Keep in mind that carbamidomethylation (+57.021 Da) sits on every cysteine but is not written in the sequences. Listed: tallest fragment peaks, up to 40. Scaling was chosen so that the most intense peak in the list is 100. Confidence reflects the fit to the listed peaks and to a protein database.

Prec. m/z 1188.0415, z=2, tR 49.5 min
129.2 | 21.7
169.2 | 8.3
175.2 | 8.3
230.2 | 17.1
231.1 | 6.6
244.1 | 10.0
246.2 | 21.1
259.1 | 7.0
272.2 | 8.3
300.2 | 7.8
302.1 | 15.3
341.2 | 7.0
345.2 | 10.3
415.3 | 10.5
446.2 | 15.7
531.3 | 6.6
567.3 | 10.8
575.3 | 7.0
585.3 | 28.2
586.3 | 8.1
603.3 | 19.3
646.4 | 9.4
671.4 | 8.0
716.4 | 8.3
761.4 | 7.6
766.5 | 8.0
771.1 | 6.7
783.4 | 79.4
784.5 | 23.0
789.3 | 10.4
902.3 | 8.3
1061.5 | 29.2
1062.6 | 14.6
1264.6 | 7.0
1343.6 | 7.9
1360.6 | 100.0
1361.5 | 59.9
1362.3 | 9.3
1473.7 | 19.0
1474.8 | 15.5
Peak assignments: 175.2 is y1; 246.2 is y2; 446.2 is y4; 646.4 is y6; 783.4 is y7; 1061.5 is y9; 1360.6 is y12; 1473.7 is y13; 259.1 is b2; 603.3 is b5; 789.3 is b6; 902.3 is b7; 1343.6 is y12-NH3; 585.3 is b5-H2O; 761.4 is a6; 784.5 is y7 isotope; 1062.6 is y9 isotope; 1361.5 is y12 isotope; 1474.8 is y13 isotope
Peptide: EETKDWILPSDYDHAEAEAR - very strong, 99%
Calculated monoisotopic mass: 2374.0713 Da
Precursor error: -1.2 ppm
Matched intensity: 70%
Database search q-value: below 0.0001
From protein: Calumenin (CALU, O43852)
Position in protein: 252-271
Protein's organism: Homo sapiens
Stretches of unproven order: T3-D5, P9-D11, Y12-D13, A15-E16, A17-E18

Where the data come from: The biological source of the sample is Homo sapiens. Sample details: run type: fraction series; strain: HCCLM3; material: cultured cells; health: hepatocellular carcinoma; medium: DMEM with 10% fetal bovine serum; extract: whole-cell lysate tryptic peptides, high-pH reversed-phase fractionated; fraction: 1. For digestion, trypsin was used. MS/MS on Q Exactive HF, fragmentation by HCD. MS2 resolution: low (0.5 m/z tolerance).